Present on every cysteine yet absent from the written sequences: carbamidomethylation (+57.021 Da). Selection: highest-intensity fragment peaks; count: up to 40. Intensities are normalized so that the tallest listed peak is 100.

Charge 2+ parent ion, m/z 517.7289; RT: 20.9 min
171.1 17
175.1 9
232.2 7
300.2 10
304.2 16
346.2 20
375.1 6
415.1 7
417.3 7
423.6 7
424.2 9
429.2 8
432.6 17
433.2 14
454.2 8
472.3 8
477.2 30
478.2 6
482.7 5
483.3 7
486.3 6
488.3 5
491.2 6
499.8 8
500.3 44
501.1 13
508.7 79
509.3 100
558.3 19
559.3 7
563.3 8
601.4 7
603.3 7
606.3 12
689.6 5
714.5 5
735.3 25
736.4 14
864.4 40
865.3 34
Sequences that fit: {"AVEEEMNGR": "very high, 99%"}
Mods: none
Elemental formula: C40H67N13O17S
Share of listed intensity explained: 48%
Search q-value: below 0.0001
Protein match: Calmodulin (AB1Y20_018099, A0AB34JND5)
Fragment ions: [(175.1, "y1"), (232.2, "y2"), (346.2, "y3"), (477.2, "y4"), (606.3, "y5"), (735.3, "y6"), (864.4, "y7"), (432.6, "y7^2"), (171.1, "b2"), (300.2, "b3"), (429.2, "b4"), (558.3, "b5"), (508.7, "precursor-18^2"), (478.2, "y4 isotope"), (559.3, "b5 isotope"), (736.4, "y6 isotope")]

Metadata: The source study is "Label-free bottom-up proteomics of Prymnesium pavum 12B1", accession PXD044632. Species sampled: Prymnesium parvum. Sample details: strain: 12B1; material: lyophilized cell pellet; extract: tryptic peptides (urea/SDS lysate). The proteins underwent trypsin digestion. Instrument used: Orbitrap Fusion. Fragmentation used: CID. Fragment tolerance: 0.5 m/z.